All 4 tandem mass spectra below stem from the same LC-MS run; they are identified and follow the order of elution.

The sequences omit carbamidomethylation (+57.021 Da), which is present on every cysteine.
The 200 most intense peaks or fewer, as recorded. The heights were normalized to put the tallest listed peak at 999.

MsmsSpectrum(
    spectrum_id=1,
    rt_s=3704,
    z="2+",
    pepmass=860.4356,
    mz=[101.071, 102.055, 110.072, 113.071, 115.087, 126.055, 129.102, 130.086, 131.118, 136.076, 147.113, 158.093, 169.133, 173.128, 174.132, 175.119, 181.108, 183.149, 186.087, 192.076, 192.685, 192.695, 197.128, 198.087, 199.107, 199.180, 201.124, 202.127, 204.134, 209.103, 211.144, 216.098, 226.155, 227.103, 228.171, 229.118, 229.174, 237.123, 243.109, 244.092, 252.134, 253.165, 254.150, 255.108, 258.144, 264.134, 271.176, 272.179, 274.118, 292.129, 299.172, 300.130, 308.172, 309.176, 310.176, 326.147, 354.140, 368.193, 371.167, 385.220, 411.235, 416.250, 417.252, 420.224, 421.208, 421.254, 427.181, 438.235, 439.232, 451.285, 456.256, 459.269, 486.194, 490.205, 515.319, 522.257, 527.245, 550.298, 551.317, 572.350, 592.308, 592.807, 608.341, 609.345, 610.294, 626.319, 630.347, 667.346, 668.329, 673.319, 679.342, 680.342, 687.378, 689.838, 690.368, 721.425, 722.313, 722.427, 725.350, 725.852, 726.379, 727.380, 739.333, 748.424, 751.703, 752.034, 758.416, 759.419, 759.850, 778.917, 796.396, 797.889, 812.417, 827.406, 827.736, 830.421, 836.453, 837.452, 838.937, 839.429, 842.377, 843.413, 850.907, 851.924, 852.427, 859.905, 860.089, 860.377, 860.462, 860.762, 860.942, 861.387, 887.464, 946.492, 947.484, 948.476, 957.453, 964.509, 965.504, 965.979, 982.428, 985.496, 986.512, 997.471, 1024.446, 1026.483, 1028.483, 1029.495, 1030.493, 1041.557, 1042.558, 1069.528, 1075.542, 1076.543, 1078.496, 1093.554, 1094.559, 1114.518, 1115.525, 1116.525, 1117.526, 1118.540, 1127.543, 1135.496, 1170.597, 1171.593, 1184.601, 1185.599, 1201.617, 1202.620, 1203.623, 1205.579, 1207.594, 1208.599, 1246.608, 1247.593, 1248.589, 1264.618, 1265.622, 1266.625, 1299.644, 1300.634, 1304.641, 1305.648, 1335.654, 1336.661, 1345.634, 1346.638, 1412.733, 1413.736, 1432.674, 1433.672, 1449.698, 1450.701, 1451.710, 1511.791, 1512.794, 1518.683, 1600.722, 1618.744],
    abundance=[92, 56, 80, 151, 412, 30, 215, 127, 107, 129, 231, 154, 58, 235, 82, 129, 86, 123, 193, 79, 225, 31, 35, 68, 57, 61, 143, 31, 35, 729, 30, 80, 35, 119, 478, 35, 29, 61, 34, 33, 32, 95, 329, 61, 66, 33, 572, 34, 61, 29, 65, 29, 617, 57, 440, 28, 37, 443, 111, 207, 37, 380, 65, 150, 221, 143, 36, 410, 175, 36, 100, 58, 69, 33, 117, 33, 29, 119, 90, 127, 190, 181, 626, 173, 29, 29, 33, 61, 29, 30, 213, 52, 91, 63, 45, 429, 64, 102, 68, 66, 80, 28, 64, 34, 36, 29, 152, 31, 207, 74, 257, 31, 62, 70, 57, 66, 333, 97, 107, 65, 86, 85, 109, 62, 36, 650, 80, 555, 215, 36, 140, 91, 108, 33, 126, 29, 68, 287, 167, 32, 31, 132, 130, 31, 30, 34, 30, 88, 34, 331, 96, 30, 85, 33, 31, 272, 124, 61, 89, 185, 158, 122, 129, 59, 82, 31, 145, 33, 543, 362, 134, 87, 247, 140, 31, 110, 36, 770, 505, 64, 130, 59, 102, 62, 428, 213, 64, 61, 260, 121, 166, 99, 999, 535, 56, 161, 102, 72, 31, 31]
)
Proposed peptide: LR(cit)NAGNEQDLGIQYK
Certainty: firm
Identified fragments: {"147.113": "y1", "310.176": "y2", "438.235": "y3", "551.317": "y4", "608.341": "y5", "721.425": "y6", "836.453": "y7", "964.509": "y8", "1093.554": "y9", "1207.594": "y10", "1264.618": "y11", "1335.654": "y12", "668.329": "y12++", "1449.698": "y13", "725.350": "y13++", "271.176": "b2", "385.220": "b3", "456.256": "b4", "129.102": "y1-H2O", "130.086": "y1-NH3", "420.224": "y3-H2O", "421.208": "y3-NH3", "946.492": "y8-H2O", "947.484": "y8-NH3", "1075.542": "y9-H2O", "1246.608": "y11-H2O", "1247.593": "y11-NH3", "1432.674": "y13-NH3", "253.165": "b2-H2O", "254.150": "b2-NH3", "368.193": "b3-NH3", "439.232": "b4-NH3", "610.294": "b6-NH3", "739.333": "b7-NH3", "982.428": "b9-NH3", "851.924": "p-NH3++", "158.093": "int(NA-CO)", "186.087": "int(NA)", "201.124": "int(DL-CO)", "216.098": "int(NE-CO)", "229.118": "int(DL)", "243.109": "int(NAG)", "244.092": "int(NE)", "264.134": "int(QY-CO)", "292.129": "int(QY)", "299.172": "int(GIQ)", "101.071": "Imm-Q", "102.055": "Imm-E", "136.076": "Imm-Y", "202.127": "int(DL-CO) 13C", "272.179": "b2 13C", "609.345": "y5 13C", "722.427": "y6 13C", "725.852": "y13++ 13C", "837.452": "y7 13C", "852.427": "p-NH3++ 13C", "965.504": "y8 13C", "1076.543": "y9-H2O 13C", "1094.559": "y9 13C", "1208.599": "y10 13C", "1248.589": "y11-NH3 13C", "1265.622": "y11 13C", "1266.625": "y11 13C2", "1336.661": "y12 13C", "1433.672": "y13-NH3 13C", "1450.701": "y13 13C", "1451.710": "y13 13C2"}

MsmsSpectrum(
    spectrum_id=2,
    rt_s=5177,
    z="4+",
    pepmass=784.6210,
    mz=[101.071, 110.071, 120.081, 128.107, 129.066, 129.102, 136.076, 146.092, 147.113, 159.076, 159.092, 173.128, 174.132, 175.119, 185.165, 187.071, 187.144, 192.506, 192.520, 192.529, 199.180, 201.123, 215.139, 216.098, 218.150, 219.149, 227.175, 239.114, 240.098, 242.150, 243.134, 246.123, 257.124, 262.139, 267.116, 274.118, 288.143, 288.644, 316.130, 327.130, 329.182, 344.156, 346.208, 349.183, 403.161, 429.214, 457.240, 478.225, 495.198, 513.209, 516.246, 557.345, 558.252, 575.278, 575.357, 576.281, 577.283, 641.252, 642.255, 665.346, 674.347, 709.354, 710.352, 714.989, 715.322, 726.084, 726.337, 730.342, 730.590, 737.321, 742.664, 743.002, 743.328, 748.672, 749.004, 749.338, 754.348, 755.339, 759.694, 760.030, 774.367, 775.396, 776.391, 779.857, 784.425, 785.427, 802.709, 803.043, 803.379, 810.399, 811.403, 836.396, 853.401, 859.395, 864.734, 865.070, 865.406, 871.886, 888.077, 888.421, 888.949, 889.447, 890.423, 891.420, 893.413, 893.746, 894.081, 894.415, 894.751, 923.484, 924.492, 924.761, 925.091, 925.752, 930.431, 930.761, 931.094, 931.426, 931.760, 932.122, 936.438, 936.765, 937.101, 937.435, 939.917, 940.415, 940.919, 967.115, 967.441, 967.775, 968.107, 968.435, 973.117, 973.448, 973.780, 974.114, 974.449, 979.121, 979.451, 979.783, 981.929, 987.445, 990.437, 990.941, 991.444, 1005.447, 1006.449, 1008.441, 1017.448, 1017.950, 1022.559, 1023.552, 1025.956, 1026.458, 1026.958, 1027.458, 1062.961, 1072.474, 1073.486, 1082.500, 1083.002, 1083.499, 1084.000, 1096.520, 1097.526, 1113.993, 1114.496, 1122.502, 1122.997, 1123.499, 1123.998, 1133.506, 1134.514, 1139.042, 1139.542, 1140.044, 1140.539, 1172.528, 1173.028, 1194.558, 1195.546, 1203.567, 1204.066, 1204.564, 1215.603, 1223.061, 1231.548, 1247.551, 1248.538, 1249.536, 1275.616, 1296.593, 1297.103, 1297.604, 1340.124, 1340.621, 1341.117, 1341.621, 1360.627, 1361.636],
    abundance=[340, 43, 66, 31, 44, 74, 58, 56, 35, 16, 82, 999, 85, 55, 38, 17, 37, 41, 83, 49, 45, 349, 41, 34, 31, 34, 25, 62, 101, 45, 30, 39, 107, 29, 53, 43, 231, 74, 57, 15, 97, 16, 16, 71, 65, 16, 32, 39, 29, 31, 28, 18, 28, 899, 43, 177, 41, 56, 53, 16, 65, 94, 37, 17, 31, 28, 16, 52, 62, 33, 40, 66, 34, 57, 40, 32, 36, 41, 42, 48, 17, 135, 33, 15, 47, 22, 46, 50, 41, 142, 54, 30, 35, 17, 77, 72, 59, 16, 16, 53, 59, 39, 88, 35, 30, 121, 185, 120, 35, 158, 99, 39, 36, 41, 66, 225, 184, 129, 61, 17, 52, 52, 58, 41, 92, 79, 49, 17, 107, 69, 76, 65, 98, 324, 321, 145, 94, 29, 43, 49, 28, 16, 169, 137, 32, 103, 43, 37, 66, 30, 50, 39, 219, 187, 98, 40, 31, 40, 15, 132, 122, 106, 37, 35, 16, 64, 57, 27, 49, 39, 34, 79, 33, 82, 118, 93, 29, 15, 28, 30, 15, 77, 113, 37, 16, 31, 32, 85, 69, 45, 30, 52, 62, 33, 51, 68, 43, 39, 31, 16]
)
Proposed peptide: SLQQSWELLATHEN(deam)HLNQDDTVPESSR
Certainty: good
Identified fragments: {"175.119": "y1", "349.183": "y3", "478.225": "y4", "575.278": "y5", "288.143": "y5++", "674.347": "y6", "775.396": "y7", "890.423": "y8", "1005.447": "y9", "1133.506": "y10", "1247.551": "y11", "1360.627": "y12", "939.917": "y16++", "990.437": "y17++", "1025.956": "y18++", "1082.500": "y19++", "1139.042": "y20++", "759.694": "y20+++", "1203.567": "y21++", "802.709": "y21+++", "1296.593": "y22++", "864.734": "y22+++", "1340.124": "y23++", "893.746": "y23+++", "936.438": "y24+++", "979.121": "y25+++", "201.123": "b2", "329.182": "b3", "457.240": "b4", "859.395": "b7", "888.421": "b15++", "558.252": "y5-NH3", "987.445": "y9-H2O", "981.929": "y17-NH3++", "1017.448": "y18-NH3++", "1194.558": "y21-H2O++", "1172.528": "b20-NH3++", "1223.061": "b21-NH3++", "173.128": "a2", "199.180": "int(LL-CO)", "215.139": "int(EL-CO)", "216.098": "int(QS)", "227.175": "int(LL)", "239.114": "int(TH)", "242.150": "int(LQ)", "243.134": "int(EL)", "246.123": "int(SW-CO)", "257.124": "int(QQ)", "274.118": "int(SW)", "316.130": "int(WE)", "344.156": "int(QQS)", "403.161": "int(SWE)", "429.214": "int(WEL)", "516.246": "int(SWEL)", "101.071": "Imm-Q", "110.071": "Imm-H", "159.092": "Imm-W", "174.132": "a2 13C", "288.644": "y5++ 13C", "576.281": "y5 13C", "577.283": "y5 13C2", "760.030": "y20+++ 13C", "803.043": "y21+++ 13C", "803.379": "y21+++ 13C2", "865.070": "y22+++ 13C", "865.406": "y22+++ 13C2", "891.420": "y8 13C", "894.081": "y23+++ 13C", "894.415": "y23+++ 13C2", "894.751": "y23+++ 13C3", "936.765": "y24+++ 13C", "937.101": "y24+++ 13C2", "937.435": "y24+++ 13C3", "940.415": "y16++ 13C", "940.919": "y16++ 13C2", "979.451": "y25+++ 13C", "979.783": "y25+++ 13C2", "990.941": "y17++ 13C", "991.444": "y17++ 13C2", "1006.449": "y9 13C", "1017.950": "y18-NH3++ 13C", "1026.458": "y18++ 13C", "1026.958": "y18++ 13C2", "1027.458": "y18++ 13C3", "1083.002": "y19++ 13C", "1083.499": "y19++ 13C2", "1084.000": "y19++ 13C3", "1134.514": "y10 13C", "1139.542": "y20++ 13C", "1140.044": "y20++ 13C2", "1140.539": "y20++ 13C3", "1173.028": "b20-NH3++ 13C", "1204.066": "y21++ 13C", "1204.564": "y21++ 13C2", "1297.103": "y22++ 13C", "1297.604": "y22++ 13C2", "1340.621": "y23++ 13C", "1341.117": "y23++ 13C2", "1341.621": "y23++ 13C3", "1361.636": "y12 13C"}

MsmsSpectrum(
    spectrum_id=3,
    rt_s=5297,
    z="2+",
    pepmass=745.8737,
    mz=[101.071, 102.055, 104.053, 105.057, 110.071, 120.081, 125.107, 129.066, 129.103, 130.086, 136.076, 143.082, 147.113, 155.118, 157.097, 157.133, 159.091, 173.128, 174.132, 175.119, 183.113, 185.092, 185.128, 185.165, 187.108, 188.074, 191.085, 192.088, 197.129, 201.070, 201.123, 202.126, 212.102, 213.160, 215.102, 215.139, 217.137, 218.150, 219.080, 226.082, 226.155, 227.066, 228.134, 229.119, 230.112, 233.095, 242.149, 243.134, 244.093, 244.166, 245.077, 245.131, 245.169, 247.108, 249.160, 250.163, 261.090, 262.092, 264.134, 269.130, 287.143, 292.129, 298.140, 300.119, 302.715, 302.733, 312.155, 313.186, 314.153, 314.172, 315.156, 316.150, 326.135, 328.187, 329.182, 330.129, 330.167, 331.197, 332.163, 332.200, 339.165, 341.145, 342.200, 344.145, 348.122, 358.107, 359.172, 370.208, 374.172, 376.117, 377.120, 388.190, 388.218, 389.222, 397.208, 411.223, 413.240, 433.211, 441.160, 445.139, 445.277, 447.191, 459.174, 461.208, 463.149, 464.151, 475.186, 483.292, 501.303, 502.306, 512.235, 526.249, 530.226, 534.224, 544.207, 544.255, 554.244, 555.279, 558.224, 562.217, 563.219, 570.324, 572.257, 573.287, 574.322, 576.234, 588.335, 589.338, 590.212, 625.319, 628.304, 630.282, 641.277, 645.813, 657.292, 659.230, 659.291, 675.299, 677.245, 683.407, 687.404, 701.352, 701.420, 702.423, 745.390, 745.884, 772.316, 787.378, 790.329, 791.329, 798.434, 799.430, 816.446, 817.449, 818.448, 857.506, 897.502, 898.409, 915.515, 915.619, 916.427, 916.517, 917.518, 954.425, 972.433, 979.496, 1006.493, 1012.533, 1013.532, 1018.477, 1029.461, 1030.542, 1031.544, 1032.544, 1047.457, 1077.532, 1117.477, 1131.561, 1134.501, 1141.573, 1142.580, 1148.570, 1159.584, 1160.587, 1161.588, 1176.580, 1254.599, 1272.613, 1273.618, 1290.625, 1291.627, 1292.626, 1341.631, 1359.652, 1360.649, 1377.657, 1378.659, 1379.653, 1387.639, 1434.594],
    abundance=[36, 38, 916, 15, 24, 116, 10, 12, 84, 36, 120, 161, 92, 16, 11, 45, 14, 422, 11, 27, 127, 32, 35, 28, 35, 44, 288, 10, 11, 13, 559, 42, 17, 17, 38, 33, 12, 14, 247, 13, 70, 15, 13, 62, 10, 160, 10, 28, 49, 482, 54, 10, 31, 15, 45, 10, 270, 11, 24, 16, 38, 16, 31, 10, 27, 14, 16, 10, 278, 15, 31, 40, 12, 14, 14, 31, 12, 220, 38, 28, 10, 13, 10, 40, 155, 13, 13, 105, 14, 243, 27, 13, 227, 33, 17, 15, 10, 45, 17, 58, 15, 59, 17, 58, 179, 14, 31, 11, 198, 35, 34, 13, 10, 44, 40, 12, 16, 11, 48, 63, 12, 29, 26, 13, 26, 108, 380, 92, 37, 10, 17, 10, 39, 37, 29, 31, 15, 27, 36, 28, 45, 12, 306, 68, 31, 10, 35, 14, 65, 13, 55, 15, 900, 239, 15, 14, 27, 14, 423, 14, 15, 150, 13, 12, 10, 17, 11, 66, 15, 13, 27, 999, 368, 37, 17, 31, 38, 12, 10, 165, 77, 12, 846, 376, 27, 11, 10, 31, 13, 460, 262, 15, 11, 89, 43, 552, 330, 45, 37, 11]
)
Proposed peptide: ISMQ(deam)DVDLSLGSPK
Certainty: firm
Identified fragments: {"147.113": "y1", "244.166": "y2", "331.197": "y3", "388.218": "y4", "501.303": "y5", "588.335": "y6", "701.420": "y7", "816.446": "y8", "915.515": "y9", "1030.542": "y10", "1159.584": "y11", "1290.625": "y12", "645.813": "y12++", "1377.657": "y13", "201.123": "b2", "332.163": "b3", "461.208": "b4", "576.234": "b5", "675.299": "b6", "790.329": "b7", "129.103": "y1-H2O", "130.086": "y1-NH3", "226.155": "y2-H2O", "313.186": "y3-H2O", "314.172": "y3-NH3", "370.208": "y4-H2O", "483.292": "y5-H2O", "570.324": "y6-H2O", "683.407": "y7-H2O", "798.434": "y8-H2O", "897.502": "y9-H2O", "1012.533": "y10-H2O", "1141.573": "y11-H2O", "1272.613": "y12-H2O", "1359.652": "y13-H2O", "183.113": "b2-H2O", "314.153": "b3-H2O", "558.224": "b5-H2O", "657.292": "b6-H2O", "772.316": "b7-H2O", "972.433": "b9-H2O", "173.128": "a2", "433.211": "a4", "157.097": "int(SP-CO)", "185.092": "int(SP)", "187.108": "int(DV-CO)", "191.085": "int(SM-CO)", "201.070": "int(SM-H2O)", "215.102": "int(DV)", "219.080": "int(SM)", "229.119": "int(DL)", "233.095": "int(MQ(deam)-CO)", "245.077": "int(Q(deam)D)", "261.090": "int(MQ(deam))", "298.140": "int(DLS-H2O)", "316.150": "int(DLS)", "328.187": "int(VDL)", "330.129": "int(DVD)", "344.145": "int(Q(deam)DV)", "348.122": "int(SMQ(deam))", "376.117": "int(MQ(deam)D)", "459.174": "int(Q(deam)DVD)", "463.149": "int(SMQ(deam)D)", "475.186": "int(MQ(deam)DV)", "104.053": "Imm-M", "105.057": "Imm-M 13C", "174.132": "a2 13C", "192.088": "int(SM-CO) 13C", "202.126": "b2 13C", "245.169": "y2 13C", "262.092": "int(MQ(deam)) 13C", "315.156": "b3-H2O 13C", "332.200": "y3 13C", "377.120": "int(MQ(deam)D) 13C", "389.222": "y4 13C", "464.151": "int(SMQ(deam)D) 13C", "502.306": "y5 13C", "589.338": "y6 13C", "702.423": "y7 13C", "791.329": "b7 13C", "799.430": "y8-H2O 13C", "817.449": "y8 13C", "818.448": "y8 13C2", "916.517": "y9 13C", "917.518": "y9 13C2", "1013.532": "y10-H2O 13C", "1031.544": "y10 13C", "1032.544": "y10 13C2", "1142.580": "y11-H2O 13C", "1160.587": "y11 13C", "1161.588": "y11 13C2", "1273.618": "y12-H2O 13C", "1291.627": "y12 13C", "1292.626": "y12 13C2", "1360.649": "y13-H2O 13C", "1378.659": "y13 13C", "1379.653": "y13 13C2"}

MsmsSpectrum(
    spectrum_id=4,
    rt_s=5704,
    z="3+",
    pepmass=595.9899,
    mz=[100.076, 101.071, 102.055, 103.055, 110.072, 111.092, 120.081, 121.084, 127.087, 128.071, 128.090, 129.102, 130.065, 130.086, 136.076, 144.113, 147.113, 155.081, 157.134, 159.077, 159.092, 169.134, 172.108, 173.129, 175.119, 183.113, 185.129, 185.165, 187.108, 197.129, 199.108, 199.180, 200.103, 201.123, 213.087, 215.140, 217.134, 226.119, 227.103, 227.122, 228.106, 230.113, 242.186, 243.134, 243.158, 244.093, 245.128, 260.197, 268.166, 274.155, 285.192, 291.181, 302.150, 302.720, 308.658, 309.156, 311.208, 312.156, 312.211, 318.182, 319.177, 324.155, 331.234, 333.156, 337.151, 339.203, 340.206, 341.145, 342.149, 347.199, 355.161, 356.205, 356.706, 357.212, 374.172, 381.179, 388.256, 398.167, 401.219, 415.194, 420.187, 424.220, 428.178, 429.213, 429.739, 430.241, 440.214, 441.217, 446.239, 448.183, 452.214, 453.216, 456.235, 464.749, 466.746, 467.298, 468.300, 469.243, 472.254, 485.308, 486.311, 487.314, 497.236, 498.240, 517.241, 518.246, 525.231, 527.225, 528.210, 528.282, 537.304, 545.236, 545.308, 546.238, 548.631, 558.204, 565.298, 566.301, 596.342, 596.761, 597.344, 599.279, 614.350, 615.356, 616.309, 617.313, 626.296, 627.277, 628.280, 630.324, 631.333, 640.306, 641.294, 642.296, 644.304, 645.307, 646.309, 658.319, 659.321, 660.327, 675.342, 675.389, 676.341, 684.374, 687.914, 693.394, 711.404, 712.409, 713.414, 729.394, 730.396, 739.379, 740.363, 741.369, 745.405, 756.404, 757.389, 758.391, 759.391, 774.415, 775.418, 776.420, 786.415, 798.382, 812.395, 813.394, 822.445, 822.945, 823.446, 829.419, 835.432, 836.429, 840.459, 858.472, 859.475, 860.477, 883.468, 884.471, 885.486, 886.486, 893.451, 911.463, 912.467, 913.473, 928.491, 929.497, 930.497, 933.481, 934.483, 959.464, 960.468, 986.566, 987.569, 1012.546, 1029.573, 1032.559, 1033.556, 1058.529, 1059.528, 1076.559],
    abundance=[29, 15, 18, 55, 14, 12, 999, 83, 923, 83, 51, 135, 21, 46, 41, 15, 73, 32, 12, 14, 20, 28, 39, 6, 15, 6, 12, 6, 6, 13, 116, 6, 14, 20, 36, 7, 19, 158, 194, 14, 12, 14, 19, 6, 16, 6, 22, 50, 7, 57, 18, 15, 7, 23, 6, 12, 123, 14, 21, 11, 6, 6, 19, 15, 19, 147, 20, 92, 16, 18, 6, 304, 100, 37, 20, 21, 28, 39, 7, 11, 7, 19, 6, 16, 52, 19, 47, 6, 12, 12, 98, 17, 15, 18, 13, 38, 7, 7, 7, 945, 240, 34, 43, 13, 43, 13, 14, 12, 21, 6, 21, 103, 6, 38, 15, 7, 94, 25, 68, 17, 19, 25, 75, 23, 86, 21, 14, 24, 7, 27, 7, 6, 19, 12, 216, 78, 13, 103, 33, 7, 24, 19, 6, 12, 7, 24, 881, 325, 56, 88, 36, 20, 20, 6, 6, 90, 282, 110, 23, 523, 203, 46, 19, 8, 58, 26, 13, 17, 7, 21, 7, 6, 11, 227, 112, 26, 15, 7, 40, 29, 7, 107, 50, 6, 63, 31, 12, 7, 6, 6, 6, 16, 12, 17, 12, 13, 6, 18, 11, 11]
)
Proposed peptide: VPDQGFIK(carb)FPEPGAIK
Certainty: firm
Identified fragments: {"147.113": "y1", "260.197": "y2", "331.234": "y3", "388.256": "y4", "485.308": "y5", "243.158": "y5++", "614.350": "y6", "711.404": "y7", "356.205": "y7++", "858.472": "y8", "429.739": "y8++", "1029.573": "y9", "197.129": "b2", "312.156": "b3", "440.214": "b4", "497.236": "b5", "644.304": "b6", "757.389": "b7", "928.491": "b8", "464.749": "b8++", "129.102": "y1-H2O", "130.086": "y1-NH3", "242.186": "y2-H2O", "693.394": "y7-H2O", "347.199": "y7-H2O++", "840.459": "y8-H2O", "1012.546": "y9-NH3", "729.394": "y13-NH3++", "786.415": "y14-H2O++", "835.432": "y15-NH3++", "626.296": "b6-H2O", "627.277": "b6-NH3", "739.379": "b7-H2O", "740.363": "b7-NH3", "911.463": "b8-NH3", "456.235": "b8-NH3++", "1058.529": "b9-NH3", "169.134": "a2", "469.243": "a5", "616.309": "a6", "127.087": "int(PG-CO)", "155.081": "int(PG)", "157.134": "int(AI-CO)", "185.129": "int(AI)", "199.108": "int(PE-CO)", "213.087": "int(PD)", "217.134": "int(FP-CO)", "226.119": "int(PGA)", "227.103": "int(PE)", "244.093": "int(DQ)", "245.128": "int(FP)", "285.192": "int(IK(carb))", "291.181": "int(K(carb)F-CO)", "318.182": "int(GFI)", "319.177": "int(K(carb)F)", "324.155": "int(PEP)", "333.156": "int(QGF)", "339.203": "int(PGAI)", "341.145": "int(PDQ)", "355.161": "int(EPGA)", "374.172": "int(FPE)", "381.179": "int(PEPG)", "398.167": "int(PDQG)", "446.239": "int(QGFI)", "448.183": "int(DQGF)", "452.214": "int(PEPGA)", "545.236": "int(PDQGF)", "565.298": "int(PEPGAI)", "658.319": "int(PDQGFI)", "101.071": "Imm-Q", "102.055": "Imm-E", "120.081": "Imm-F", "121.084": "Imm-F 13C", "128.090": "int(PG-CO) 13C", "227.122": "int(PGA) 13C", "228.106": "int(PE) 13C", "340.206": "int(PGAI) 13C", "342.149": "int(PDQ) 13C", "356.706": "y7++ 13C", "357.212": "y7++ 13C2", "430.241": "y8++ 13C", "441.217": "b4 13C", "453.216": "int(PEPGA) 13C", "486.311": "y5 13C", "487.314": "y5 13C2", "498.240": "b5 13C", "546.238": "int(PDQGF) 13C", "566.301": "int(PEPGAI) 13C", "615.356": "y6 13C", "617.313": "a6 13C", "628.280": "b6-NH3 13C", "645.307": "b6 13C", "646.309": "b6 13C2", "659.321": "int(PDQGFI) 13C", "660.327": "int(PDQGFI) 13C2", "712.409": "y7 13C", "713.414": "y7 13C2", "741.369": "b7-NH3 13C", "758.391": "b7 13C", "759.391": "b7 13C2", "859.475": "y8 13C", "860.477": "y8 13C2", "912.467": "b8-NH3 13C", "913.473": "b8-NH3 13C2", "929.497": "b8 13C", "930.497": "b8 13C2", "1059.528": "b9-NH3 13C"}

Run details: Organism of origin: Homo sapiens. The sample: material: saliva; clinical group: healthy; fraction: 8. The peptides result from digestion with trypsin. The method of fragmentation was HCD.